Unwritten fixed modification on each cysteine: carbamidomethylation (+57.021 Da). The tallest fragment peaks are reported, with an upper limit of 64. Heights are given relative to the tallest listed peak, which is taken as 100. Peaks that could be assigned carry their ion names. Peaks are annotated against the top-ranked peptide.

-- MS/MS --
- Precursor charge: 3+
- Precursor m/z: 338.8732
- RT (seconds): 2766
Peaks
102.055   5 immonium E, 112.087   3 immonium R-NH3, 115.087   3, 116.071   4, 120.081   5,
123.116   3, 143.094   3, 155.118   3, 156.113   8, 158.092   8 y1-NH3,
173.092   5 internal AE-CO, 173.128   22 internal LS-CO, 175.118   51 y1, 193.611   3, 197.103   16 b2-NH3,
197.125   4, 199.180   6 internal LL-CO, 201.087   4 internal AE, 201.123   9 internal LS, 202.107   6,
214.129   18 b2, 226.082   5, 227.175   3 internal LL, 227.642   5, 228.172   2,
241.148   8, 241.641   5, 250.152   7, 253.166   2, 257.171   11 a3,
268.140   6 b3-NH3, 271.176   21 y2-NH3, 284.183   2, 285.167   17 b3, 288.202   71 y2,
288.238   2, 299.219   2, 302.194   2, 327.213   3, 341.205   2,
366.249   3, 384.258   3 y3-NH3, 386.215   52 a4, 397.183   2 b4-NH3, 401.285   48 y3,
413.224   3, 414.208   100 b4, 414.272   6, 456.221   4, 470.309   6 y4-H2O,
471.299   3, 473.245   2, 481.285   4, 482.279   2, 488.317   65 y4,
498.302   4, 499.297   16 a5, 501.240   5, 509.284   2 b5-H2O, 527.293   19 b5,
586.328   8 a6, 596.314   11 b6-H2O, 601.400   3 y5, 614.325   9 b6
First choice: GRAELSLLR (confidence 99%)
PTMs: none
Monoisotopic mass: 1013.5982 Da
Source protein: Transmembrane anterior posterior transformation protein 1 (Tapt1, Q4VBD2)
Residues: 61-69
Protein's organism: Mus musculus

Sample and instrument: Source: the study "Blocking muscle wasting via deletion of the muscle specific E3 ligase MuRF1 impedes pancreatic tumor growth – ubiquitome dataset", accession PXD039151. The sample was sourced from Mus musculus. The sample: material: tibialis anterior muscle (pooled); extract: diGly (K-ε-GG) ubiquitin remnant peptide enrichment. enzyme=trypsin. These are HCD spectra acquired on Orbitrap Fusion Lumos.